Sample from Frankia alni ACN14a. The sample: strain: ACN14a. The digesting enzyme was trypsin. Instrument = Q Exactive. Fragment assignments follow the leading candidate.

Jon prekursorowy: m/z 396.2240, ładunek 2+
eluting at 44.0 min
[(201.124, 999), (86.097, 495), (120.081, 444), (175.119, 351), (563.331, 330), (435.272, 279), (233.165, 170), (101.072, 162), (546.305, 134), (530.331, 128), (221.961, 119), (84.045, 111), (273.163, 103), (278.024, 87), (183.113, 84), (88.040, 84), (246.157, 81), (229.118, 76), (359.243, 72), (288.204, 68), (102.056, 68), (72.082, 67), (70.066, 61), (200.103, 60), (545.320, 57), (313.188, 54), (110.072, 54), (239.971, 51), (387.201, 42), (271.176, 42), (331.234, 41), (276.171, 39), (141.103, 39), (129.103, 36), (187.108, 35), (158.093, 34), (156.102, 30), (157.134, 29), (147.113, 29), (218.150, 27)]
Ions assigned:
| m/z | ion |
|---|---|
| 175.119 | y1 +R |
| 288.204 | y2 +L |
| 359.243 | y3 +A |
| 563.331 | y5 +GF |
| 229.118 | b2 +EV |
| 158.093 | y1-NH3 |
| 271.176 | y2-NH3 |
| 546.305 | y5-NH3 |
| 102.056 | a1 |
| 201.124 | a2 |
| 72.082 | imm(V) |
| 84.045 | imm(E-H2O) |
| 86.097 | imm(L/I) |
| 120.081 | imm(F) |
Possible sequences: {"EVGFALR": "high, 95%"}
PTMs: none | Calculated mass: 790.4337 Da | Precursor error: -0.4 ppm | Intensity explained: 62% | Cleavages seen: 4 of 6 | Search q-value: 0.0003 | Source protein: Short-chain-fatty-acid--CoA ligase (Acyl-CoA synthetase) (FadK-like) (FRAAL3361, Q0RKF3) | Measured neutral mass: 790.433 Da | Residues the ladder does not order: E1-V2, G3-F4